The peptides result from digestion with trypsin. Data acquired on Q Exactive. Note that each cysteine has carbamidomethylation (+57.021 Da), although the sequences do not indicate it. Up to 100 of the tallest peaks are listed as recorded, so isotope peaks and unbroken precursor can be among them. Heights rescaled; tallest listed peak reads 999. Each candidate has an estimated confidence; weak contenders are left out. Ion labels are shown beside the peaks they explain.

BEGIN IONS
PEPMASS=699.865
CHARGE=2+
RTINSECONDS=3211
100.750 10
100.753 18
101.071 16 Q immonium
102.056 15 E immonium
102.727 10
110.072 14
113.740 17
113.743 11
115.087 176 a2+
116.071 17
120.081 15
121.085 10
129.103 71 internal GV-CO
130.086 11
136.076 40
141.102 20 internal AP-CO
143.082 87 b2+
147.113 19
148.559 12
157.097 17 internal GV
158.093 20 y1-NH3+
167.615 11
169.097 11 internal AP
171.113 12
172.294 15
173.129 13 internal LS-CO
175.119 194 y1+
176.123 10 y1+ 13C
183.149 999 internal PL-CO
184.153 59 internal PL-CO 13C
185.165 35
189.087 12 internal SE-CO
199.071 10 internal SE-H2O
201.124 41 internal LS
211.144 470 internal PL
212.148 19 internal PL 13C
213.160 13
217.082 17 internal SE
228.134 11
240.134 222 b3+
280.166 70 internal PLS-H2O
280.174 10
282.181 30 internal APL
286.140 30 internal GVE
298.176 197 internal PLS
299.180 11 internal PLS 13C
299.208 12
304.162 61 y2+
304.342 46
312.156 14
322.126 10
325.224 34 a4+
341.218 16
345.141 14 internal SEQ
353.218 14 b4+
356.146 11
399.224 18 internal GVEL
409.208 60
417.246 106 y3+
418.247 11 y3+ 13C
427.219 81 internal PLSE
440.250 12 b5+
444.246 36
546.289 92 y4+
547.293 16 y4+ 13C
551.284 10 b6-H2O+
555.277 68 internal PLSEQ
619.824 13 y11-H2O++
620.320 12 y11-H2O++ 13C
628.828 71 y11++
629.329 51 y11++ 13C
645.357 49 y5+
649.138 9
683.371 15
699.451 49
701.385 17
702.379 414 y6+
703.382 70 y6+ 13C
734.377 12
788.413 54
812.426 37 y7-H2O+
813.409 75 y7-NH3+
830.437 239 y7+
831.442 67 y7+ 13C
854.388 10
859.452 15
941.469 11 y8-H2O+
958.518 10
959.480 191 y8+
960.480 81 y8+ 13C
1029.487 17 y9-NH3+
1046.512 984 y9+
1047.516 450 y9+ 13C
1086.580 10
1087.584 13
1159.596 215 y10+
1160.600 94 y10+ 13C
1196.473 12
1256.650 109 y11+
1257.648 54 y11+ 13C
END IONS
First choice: AAPLSEQGVELER
Probability correct: 0.99
Mods: none | Chemical formula: C59H99N17O22 | Theoretical neutral mass: 1397.7151 Da | Intensity explained: 90% | Backbone bonds with an ion: 11 of 12 | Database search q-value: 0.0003 | Termini: one end was not made by the enzyme